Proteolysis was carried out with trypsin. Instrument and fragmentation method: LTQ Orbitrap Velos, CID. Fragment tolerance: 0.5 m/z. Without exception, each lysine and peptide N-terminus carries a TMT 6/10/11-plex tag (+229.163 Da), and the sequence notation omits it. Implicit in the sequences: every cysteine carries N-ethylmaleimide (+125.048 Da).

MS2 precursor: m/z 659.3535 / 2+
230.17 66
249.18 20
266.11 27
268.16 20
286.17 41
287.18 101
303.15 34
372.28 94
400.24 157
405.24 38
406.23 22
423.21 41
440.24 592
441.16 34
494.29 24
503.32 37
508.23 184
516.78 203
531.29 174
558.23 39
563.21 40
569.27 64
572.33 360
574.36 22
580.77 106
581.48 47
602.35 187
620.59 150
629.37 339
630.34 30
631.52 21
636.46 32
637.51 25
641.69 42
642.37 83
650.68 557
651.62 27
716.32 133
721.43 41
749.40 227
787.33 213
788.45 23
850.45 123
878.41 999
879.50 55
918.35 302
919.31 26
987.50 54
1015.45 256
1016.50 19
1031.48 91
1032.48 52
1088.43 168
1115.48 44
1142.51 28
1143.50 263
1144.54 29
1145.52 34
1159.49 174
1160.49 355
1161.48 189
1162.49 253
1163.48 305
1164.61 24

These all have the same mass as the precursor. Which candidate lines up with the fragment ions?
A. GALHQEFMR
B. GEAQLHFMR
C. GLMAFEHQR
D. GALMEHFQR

The answer is GLMAFEHQR, option C. Matched ions (b and y): 4 for A, 4 for B, 17 for C and 9 for D.

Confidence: high
Fragment ions:
y2	303.15
y3	440.24
y4	569.27
y5	716.32
y6	787.33
y7	918.35
y8	1031.48
b1	287.18
b2	400.24
b3	531.29
b4	602.35
b5	749.40
b6	878.41
b7	1015.45
b7^2	508.23
b8	1143.50
b8^2	572.33
y2-NH3	286.17
y3-NH3	423.21
a2	372.28
a3	503.32
a4	574.36
a5	721.43
a6	850.45
a7	987.50
prec-H2O^2	650.68
y3+i	441.16
y6+i	788.45
b6+i	879.50
y7+i	919.31
b7+i	1016.50
y8+i	1032.48
b8+i	1144.54